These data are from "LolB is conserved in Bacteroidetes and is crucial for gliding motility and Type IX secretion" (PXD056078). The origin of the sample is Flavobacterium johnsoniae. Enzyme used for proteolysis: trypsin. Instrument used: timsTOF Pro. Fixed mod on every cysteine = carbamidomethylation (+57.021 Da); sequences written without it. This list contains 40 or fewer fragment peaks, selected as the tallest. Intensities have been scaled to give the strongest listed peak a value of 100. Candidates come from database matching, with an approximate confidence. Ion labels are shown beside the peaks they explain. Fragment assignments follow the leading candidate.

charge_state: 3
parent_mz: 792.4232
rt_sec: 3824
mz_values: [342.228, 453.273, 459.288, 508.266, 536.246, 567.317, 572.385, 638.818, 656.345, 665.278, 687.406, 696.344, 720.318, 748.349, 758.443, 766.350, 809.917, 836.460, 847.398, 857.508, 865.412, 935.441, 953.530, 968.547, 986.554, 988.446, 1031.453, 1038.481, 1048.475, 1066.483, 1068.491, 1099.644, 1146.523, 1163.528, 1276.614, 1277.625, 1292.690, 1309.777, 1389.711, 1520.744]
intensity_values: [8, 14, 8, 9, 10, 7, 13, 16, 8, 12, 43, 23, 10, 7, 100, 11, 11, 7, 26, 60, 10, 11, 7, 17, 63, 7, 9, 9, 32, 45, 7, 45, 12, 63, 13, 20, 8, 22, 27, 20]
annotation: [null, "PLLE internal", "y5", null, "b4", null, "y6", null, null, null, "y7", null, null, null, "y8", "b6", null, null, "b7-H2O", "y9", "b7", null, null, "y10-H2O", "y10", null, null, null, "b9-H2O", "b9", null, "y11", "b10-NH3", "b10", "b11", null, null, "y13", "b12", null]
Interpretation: VLYCETVSNPLLEVADIAGLAK (confidence 0.99)
Elemental formula: C106H175N25O34S
Mass error: +1.0 ppm
Order not fixed by the main ion series: V1-C4, E5-T6, S8-N9, A18-K22